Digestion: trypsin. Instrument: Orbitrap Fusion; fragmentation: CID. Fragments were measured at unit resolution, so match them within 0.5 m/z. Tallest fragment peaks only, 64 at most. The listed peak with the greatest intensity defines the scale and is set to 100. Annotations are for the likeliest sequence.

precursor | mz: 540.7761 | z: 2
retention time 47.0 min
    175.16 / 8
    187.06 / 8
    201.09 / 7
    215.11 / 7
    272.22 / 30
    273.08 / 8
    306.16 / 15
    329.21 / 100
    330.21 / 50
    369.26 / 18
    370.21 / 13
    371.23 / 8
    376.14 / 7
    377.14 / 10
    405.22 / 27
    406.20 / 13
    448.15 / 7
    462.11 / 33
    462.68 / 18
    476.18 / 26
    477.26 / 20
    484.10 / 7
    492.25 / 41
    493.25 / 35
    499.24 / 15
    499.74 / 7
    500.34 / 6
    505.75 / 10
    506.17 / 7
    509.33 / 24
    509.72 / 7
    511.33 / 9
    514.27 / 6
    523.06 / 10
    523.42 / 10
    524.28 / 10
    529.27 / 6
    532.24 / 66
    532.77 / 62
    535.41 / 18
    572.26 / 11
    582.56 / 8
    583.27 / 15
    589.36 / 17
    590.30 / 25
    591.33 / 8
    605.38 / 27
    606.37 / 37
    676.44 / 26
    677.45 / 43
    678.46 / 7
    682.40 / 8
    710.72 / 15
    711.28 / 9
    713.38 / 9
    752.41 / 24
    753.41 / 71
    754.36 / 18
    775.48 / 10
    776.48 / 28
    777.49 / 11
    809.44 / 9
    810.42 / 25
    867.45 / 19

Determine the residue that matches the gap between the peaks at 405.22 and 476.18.
A residue mass of 71.04, that of alanine (A), matches the observed gap of 70.96.

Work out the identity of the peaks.
175.16 -> y(1) | 272.22 -> y(2) | 306.16 -> b(3) | 329.21 -> y(3) | 377.14 -> a(4) | 405.22 -> b(4) | 462.11 -> y(8)++ | 476.18 -> b(5) | 492.25 -> y(4) | 532.24 -> parent-H2O++ | 589.36 -> b(6) | 605.38 -> y(5) | 676.44 -> y(6) | 752.41 -> b(7) | 775.48 -> y(7) | 809.44 -> b(8)

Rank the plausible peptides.
ASM(ox)VALYGPR (prob. 99%)

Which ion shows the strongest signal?
m/z 329.21 is y(3): the last 3 residues (GPR), charge 1+.

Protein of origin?
fructose-bisphosphatase (SBP, A3QSR9), residues 190 to 199.

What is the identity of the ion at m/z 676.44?
The ion observed at m/z 676.44 is y(6). It represents the last 6 residues (ALYGPR), charge 1+.